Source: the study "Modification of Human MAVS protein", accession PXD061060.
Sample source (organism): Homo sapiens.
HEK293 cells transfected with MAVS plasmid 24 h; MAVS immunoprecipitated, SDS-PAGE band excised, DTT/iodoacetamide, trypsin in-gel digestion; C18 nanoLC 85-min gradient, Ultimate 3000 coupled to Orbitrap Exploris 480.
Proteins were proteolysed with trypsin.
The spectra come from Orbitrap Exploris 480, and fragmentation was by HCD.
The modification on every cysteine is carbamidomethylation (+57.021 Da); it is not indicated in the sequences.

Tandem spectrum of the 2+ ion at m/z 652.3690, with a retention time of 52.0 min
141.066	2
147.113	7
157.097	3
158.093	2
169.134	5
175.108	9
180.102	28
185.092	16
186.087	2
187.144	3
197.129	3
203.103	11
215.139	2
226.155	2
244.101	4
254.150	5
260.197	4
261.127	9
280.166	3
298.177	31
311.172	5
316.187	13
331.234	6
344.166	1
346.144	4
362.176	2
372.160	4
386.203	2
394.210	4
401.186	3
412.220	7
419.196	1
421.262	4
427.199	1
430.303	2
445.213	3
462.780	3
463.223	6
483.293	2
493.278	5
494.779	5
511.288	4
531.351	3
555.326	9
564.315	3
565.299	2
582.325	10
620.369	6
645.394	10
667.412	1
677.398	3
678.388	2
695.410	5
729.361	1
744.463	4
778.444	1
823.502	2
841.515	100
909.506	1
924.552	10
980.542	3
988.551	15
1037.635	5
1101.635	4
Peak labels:
| m/z | ion |
|---|---|
| 147.113 | y1 +K |
| 260.197 | y2 +L |
| 331.234 | y3 +A |
| 430.303 | y4 +V |
| 531.351 | y5 +T |
| 645.394 | y6 +N |
| 744.463 | y7 +V |
| 841.515 | y8 +P |
| 421.262 | y8^2 |
| 988.551 | y9 +M[Oxidation] |
| 494.779 | y9^2 |
| 1101.635 | y10 +L |
| 203.103 | b2 +TT |
| 316.187 | b3 +L |
| 463.223 | b4 +M[Oxidation] |
| 823.502 | y8-H2O |
| 924.552 | y9-CH4SO |
| 462.780 | y9-CH4SO^2 |
| 1037.635 | y10-CH4SO |
| 185.092 | b2-H2O |
| 298.177 | b3-H2O |
| 445.213 | b4-H2O |
| 909.506 | b9-CH4SO |
| 980.542 | b10-CH4SO |
| 175.108 | a2 |
| 620.369 | parent-CH4SO^2 |
| 169.134 | int(PV-CO) |
| 187.144 | int(TL-CO) |
| 197.129 | int(PV) |
| 215.139 | int(TL) |
| 261.127 | int(LM[Oxidation]) |
| 311.172 | int(PVN) |
| 344.166 | int(M[Oxidation]PV) |
| 362.176 | int(TLM[Oxidation]) |
| 386.203 | int(NTVA) |
| 412.220 | int(PVNT) |
| 511.288 | int(PVNTV) |
| 582.325 | int(PVNTVA) |
Candidate: TTLM[Oxidation]PVNTVALK, probability 0.99
Mods: oxidation on M4
Monoisotopic mass: 1302.7217 Da
Mass error: +1.3 ppm
Explained intensity: 77%
Bond coverage: 10 of 11
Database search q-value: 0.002
Source protein: Mitochondrial antiviral-signaling protein (MAVS, Q7Z434)
Taxon: Homo sapiens
Observed mass: 1302.723 Da